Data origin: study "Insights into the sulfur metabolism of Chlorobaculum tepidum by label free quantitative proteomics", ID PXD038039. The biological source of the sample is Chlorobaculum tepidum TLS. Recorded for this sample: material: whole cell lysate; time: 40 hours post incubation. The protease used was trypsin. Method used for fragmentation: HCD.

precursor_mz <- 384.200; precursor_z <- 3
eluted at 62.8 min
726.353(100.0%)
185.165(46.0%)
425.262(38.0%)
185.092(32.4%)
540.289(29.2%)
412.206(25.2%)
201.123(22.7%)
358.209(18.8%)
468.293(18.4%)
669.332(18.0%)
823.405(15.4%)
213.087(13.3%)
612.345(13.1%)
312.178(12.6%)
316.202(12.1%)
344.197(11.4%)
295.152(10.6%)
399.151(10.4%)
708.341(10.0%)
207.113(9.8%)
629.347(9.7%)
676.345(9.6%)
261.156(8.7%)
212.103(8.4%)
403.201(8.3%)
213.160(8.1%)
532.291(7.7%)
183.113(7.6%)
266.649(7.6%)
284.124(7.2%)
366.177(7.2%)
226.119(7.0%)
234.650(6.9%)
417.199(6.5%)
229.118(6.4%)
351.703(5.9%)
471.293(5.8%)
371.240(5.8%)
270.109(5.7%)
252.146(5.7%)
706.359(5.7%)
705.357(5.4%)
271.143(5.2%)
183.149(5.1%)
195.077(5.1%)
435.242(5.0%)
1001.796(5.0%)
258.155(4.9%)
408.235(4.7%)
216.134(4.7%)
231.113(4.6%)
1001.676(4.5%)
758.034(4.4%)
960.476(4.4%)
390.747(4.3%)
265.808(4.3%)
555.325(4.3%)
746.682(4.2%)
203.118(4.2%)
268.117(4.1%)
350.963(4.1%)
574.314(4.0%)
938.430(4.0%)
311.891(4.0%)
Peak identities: [(185.092, "DP-CO internal"), (185.165, "a_2"), (201.123, "ID-CO internal"), (213.087, "DP internal"), (213.160, "b_2"), (229.118, "ID internal"), (270.109, "DPG internal"), (284.124, "PGE internal"), (295.152, "y_2-NH3"), (312.178, "y_2"), (366.177, "DLH internal"), (399.151, "DPGE internal"), (403.201, "y_7-H2O^2"), (408.235, "y_3-NH3"), (412.206, "y_7^2"), (425.262, "y_3"), (540.289, "y_4"), (669.332, "y_5"), (708.341, "y_6-H2O"), (726.353, "y_6"), (823.405, "y_7"), (938.430, "y_8")]
Top candidate: VIDPGEDLHR
Certainty: almost certain
Chemical formula: C49H79N15O17
Calculated monoisotopic mass: 1149.5778 Da
Bond coverage: 7 of 9
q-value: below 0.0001
Species: Chlorobaculum tepidum
Precursor neutral mass: 1149.578 Da
Residues whose order the peaks leave open: V1-I2, H9-R10